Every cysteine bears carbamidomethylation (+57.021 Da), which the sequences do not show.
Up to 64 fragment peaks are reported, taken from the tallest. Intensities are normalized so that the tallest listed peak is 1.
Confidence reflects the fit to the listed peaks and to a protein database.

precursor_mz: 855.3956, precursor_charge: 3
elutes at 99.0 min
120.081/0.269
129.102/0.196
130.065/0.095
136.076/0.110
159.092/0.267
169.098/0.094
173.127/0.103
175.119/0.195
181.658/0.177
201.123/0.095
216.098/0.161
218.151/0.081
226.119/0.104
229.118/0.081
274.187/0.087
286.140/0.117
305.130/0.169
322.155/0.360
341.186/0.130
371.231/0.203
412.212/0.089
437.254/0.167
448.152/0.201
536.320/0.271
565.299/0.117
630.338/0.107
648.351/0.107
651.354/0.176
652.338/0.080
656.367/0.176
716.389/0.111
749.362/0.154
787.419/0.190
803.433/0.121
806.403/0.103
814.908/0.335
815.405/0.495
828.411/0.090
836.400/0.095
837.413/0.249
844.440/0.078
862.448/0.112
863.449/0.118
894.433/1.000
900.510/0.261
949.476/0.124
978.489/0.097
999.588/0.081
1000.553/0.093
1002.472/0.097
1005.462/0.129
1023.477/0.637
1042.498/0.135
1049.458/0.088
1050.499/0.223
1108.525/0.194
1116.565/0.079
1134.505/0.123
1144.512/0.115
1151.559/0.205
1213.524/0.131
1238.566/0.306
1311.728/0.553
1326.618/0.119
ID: WYDPDKGFGFLSQEGGEDVYVR (prob. 99%)
PTMs: none
Elemental formula: C118H162N28O37
Theoretical neutral mass: 2563.1656 Da
Precursor error: -0.2 ppm
Matched intensity: 45%
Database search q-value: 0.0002
Neutral mass: 2563.165 Da
Assignments:
120.08  imm(F)
136.08  imm(Y)
159.09  imm(W)
173.13  internal LS-CO
175.12  y1
201.12  internal LS
216.10  internal SQ
274.19  y2
322.16  a2
437.25  y3
536.32  y4
651.35  y5
837.41  y7
894.43  y8
1005.46  y9-H2O
1023.48  y9
1050.50  y19²⁺
1134.51  y10-NH3
1213.52  b10
1238.57  y11
1326.62  b11

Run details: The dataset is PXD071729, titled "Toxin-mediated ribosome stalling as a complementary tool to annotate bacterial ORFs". Taxon: Mycobacterium tuberculosis H37Rv. The peptides result from digestion with trypsin. Acquisition was done on Orbitrap Eclipse.